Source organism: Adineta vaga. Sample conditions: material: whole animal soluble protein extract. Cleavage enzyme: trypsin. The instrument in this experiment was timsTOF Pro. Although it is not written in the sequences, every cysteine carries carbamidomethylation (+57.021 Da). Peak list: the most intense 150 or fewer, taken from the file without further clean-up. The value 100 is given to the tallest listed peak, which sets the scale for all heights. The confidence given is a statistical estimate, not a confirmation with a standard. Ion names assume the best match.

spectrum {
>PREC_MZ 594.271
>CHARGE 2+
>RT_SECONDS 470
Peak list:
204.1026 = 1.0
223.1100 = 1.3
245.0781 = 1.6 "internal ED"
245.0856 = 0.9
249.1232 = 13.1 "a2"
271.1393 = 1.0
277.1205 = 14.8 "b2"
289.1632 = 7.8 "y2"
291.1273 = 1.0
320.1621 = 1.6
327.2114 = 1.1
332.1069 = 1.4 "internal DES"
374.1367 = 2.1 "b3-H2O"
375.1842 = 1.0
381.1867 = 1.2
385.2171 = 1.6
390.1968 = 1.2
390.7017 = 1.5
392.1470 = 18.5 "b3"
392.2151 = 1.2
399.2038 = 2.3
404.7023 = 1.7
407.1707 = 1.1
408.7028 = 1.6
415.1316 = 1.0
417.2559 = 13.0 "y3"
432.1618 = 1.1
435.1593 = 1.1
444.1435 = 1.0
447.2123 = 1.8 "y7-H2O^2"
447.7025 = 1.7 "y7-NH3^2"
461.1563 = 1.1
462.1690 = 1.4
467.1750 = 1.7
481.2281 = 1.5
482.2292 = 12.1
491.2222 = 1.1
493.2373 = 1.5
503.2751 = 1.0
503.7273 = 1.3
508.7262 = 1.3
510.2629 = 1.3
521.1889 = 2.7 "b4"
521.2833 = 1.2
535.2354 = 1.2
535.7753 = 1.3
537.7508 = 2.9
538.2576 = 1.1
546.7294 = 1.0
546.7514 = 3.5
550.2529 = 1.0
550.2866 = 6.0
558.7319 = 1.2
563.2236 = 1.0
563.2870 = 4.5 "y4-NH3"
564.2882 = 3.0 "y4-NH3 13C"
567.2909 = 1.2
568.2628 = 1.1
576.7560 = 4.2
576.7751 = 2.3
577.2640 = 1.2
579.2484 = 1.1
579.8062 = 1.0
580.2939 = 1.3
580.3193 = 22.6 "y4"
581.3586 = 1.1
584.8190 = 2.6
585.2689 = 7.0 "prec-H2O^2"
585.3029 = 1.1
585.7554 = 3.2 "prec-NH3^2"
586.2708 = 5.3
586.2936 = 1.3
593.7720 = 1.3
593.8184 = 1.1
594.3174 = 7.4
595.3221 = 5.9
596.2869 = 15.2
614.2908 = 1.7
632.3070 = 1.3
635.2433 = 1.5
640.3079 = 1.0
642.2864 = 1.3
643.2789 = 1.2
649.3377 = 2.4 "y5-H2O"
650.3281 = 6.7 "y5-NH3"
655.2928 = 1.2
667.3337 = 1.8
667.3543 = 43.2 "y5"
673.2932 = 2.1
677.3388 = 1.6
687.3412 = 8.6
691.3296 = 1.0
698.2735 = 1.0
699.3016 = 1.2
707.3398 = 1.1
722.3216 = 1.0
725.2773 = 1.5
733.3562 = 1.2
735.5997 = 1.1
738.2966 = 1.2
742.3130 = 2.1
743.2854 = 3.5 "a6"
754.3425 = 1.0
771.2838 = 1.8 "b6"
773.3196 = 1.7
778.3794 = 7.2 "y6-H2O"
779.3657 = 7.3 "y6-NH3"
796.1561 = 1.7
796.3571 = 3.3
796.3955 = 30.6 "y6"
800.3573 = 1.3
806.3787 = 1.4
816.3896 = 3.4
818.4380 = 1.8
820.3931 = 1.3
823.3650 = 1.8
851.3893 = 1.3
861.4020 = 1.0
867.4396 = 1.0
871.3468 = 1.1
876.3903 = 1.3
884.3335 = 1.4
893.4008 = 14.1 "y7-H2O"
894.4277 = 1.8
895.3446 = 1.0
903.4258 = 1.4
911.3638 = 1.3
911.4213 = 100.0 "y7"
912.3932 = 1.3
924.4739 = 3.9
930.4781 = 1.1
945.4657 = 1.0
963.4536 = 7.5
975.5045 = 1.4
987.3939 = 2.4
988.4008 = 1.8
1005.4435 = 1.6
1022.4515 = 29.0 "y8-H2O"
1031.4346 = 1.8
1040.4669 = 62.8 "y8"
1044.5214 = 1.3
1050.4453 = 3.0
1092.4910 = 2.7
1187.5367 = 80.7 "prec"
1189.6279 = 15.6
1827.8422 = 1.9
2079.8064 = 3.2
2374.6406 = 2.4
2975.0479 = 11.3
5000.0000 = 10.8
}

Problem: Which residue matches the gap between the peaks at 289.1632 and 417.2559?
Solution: Taking the difference yields 128.0927, in agreement with lysine (K), residue mass 128.0950.

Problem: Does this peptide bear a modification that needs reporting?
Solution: None.

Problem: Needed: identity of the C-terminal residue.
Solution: Arginine (R).

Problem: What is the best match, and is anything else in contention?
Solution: FEDESYKNR
How sure: confident

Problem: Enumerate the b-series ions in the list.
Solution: b2, b3, b4 and b6.